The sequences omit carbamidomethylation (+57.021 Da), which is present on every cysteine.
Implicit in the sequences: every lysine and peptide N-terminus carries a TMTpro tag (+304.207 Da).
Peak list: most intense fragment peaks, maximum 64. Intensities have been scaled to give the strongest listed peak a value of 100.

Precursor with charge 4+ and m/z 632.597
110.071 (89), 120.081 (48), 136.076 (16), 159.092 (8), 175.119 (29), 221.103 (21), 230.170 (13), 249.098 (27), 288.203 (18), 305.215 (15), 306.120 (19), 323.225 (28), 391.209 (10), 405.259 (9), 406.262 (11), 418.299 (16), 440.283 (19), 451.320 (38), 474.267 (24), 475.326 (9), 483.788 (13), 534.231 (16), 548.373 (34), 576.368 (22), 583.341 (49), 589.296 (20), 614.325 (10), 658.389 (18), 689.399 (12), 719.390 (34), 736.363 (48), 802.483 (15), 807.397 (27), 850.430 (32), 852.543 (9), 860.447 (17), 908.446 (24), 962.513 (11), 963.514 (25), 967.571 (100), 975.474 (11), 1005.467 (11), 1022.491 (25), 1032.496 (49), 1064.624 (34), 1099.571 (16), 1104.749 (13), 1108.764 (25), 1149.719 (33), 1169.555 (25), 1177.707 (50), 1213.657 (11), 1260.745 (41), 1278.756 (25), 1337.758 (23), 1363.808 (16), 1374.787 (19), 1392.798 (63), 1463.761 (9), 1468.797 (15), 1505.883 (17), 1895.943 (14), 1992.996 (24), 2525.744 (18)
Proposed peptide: KDDPLTNLNTAFDVAER (confidence 99%)
Chemical formula: C98[13C]14H181N25[15N]4O36; Matched intensity: 42%; Order not fixed by the main ion series: K1-D2, V14-E16
Annotation:
110.071 89 n/a
120.081 48 imm(F)
136.076 16 n/a
159.092 8 n/a
175.119 29 y(1)
221.103 21 n/a
230.170 13 n/a
249.098 27 n/a
288.203 18 n/a
305.215 15 whole tag
306.120 19 n/a
323.225 28 n/a
391.209 10 n/a
405.259 9 n/a
406.262 11 n/a
418.299 16 n/a
440.283 19 n/a
451.320 38 n/a
474.267 24 y(4)
475.326 9 n/a
483.788 13 n/a
534.231 16 n/a
548.373 34 n/a
576.368 22 n/a
583.341 49 n/a
589.296 20 y(5)
614.325 10 n/a
658.389 18 n/a
689.399 12 n/a
719.390 34 n/a
736.363 48 y(6)
802.483 15 n/a
807.397 27 y(7)
850.430 32 n/a
852.543 9 b(2)
860.447 17 n/a
908.446 24 y(8)
962.513 11 n/a
963.514 25 n/a
967.571 100 b(3)
975.474 11 n/a
1005.467 11 y(9)-NH3
1022.491 25 y(9)
1032.496 49 n/a
1064.624 34 b(4)
1099.571 16 n/a
1104.749 13 n/a
1108.764 25 n/a
1149.719 33 a(5)
1169.555 25 n/a
1177.707 50 b(5)
1213.657 11 n/a
1260.745 41 b(6)-H2O
1278.756 25 b(6)
1337.758 23 n/a
1363.808 16 n/a
1374.787 19 b(7)-H2O
1392.798 63 b(7)
1463.761 9 y(13)
1468.797 15 n/a
1505.883 17 b(8)
1895.943 14 n/a
1992.996 24 n/a
2525.744 18 n/a

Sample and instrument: The sample comes from Rattus norvegicus. Recorded for this sample: material: hippocampus; time: young adult (8 weeks old at start); tmt mix: ethanol gavage and water gavage rats; fraction: 1. Protease: trypsin. The measurements were made on Q Exactive HF.